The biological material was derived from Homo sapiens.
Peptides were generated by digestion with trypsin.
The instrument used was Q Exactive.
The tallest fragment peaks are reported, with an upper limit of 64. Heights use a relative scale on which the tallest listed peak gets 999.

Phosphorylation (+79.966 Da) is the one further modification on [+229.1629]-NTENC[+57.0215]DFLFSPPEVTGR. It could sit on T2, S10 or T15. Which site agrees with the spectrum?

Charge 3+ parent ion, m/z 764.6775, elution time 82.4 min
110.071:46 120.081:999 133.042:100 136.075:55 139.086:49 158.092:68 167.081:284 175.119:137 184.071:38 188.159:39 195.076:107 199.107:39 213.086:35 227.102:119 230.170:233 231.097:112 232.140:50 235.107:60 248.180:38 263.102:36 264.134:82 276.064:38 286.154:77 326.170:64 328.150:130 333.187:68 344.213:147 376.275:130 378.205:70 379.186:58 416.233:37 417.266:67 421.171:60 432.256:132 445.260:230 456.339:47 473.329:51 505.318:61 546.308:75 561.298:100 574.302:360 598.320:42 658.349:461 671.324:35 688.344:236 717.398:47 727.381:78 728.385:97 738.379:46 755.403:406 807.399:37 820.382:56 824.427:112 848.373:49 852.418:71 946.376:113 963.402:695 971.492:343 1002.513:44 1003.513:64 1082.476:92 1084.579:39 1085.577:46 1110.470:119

[+229.1629]-NTENC[+57.0215]DFLFS[+79.9663]PPEVTGR, with S10 as the site. S10 fits y4 at 432.256, y6 at 658.349 and y7 at 755.403; the alternative, T15, fails to. A modification at S10 accounts for b3 at 574.302, b4 at 688.344 and b6 at 963.402, whereas one at T2 does not.

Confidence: 0.99
Assigned peaks: 120.081 imm. F, 133.042 imm. C(cam), 158.092 y1-NH3, 175.119 y1, 199.107 int. PE-CO, 213.086 int. TE-H2O, 227.102 int. PE, 230.170 tag ion, 231.097 int. TE, 232.140 y2, 235.107 int. DF-CO, 263.102 int. DF, 276.064 int. C[+57.0215]D, 326.170 int. PEV, 333.187 y3, 344.213 b1, 378.205 y7^2, 417.266 a2, 432.256 y4, 445.260 b2, 546.308 a3, 561.298 y5, 574.302 b3, 658.349 y6, 671.324 b4-NH3, 688.344 b4, 738.379 y7-NH3, 755.403 y7, 820.382 a5, 824.427 y8-H3PO4, 848.373 b5, 946.376 b6-NH3, 963.402 b6, 971.492 y9-H3PO4, 1082.476 a7, 1084.579 y10-H3PO4, 1085.577 y10-H3PO4+i, 1110.470 b7